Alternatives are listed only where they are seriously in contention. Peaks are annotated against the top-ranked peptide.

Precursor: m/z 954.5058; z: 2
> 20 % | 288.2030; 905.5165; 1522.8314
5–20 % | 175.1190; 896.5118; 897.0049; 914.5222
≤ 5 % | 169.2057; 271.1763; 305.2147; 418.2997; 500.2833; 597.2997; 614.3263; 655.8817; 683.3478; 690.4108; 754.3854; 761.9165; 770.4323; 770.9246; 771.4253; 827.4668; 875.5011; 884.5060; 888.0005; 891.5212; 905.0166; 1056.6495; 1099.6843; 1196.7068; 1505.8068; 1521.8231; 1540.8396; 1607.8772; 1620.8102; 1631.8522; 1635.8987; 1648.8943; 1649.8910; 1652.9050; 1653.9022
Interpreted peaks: [(175.1190, "y1"), (288.2030, "y2"), (500.2833, "y4"), (614.3263, "y5"), (418.2997, "b1"), (690.4108, "b4"), (1056.6495, "b7"), (1620.8102, "b12"), (271.1763, "y2-NH3"), (597.2997, "y5-NH3"), (683.3478, "y6-H3PO4"), (754.3854, "y7-H3PO4"), (770.4323, "b5-NH3"), (1196.7068, "b9-H3PO4"), (655.8817, "b10-H3PO4++"), (1522.8314, "b12-H3PO4"), (761.9165, "b12-H3PO4++"), (905.5165, "precursor-H3PO4++"), (305.2147, "intact tag")]
Rank 1: [TMTpro]-LGSQPIRAS[Phospho]NPDLR
Estimated probability: 99%
Modified residues: a TMTpro tag on the N-terminus and phosphorylation on S9
Chemical formula: C72[13C]7H136N23[15N]2O27P
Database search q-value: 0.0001
Organism: Mus musculus
Precursor neutral mass: 1906.997 Da
Residues the ladder does not order: G2-Q4, P5-R7, A8-S9, P11-D12

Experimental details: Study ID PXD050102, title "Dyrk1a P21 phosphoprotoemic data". In terms of species, the sample is from Mus musculus. Sample conditions: material: whole brain; time: postnatal day 21; extract: phosphopeptide immunoaffinity enrichment. Digest: trypsin. The instrument in this experiment was Orbitrap Fusion; ions were fragmented by HCD.